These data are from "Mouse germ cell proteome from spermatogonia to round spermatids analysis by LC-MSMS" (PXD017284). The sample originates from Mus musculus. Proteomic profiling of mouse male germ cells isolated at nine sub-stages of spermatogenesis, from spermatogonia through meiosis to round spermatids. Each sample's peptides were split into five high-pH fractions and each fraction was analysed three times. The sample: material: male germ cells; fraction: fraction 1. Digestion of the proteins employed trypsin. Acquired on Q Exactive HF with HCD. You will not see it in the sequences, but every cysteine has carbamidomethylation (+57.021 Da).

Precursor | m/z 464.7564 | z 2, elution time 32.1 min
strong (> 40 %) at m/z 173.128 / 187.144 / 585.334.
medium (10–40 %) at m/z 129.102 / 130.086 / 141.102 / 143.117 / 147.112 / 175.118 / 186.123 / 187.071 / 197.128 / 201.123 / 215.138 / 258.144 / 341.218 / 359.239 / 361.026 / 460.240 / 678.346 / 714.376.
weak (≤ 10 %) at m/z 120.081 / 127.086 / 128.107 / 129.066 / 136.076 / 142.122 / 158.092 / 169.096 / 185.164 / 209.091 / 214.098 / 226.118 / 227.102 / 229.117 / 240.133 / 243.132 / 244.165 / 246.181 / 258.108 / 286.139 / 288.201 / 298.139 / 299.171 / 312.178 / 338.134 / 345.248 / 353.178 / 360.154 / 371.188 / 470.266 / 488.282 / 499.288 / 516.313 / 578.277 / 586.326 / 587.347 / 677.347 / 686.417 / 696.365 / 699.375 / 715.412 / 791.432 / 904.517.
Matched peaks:
175.118  y(1)
288.201  y(2)
359.239  y(3)
488.282  y(4)
585.334  y(5)
714.376  y(6)
215.138  b(2)
158.092  y(1)-17
470.266  y(4)-18
696.365  y(6)-18
197.128  b(2)-18
187.144  a(2)
298.139  internal PEA
Candidate sequences:
1. TIEPEALR	99%
Molecular formula: C40H69N11O14; Precursor mass error: -4.6 ppm; Intensity explained: 37%; Protein: ATP-binding cassette sub-family A member 2 (Abca2, P41234); Taxon: Mus musculus; Observed mass: 927.498 Da; Order taken from the database: T1-I2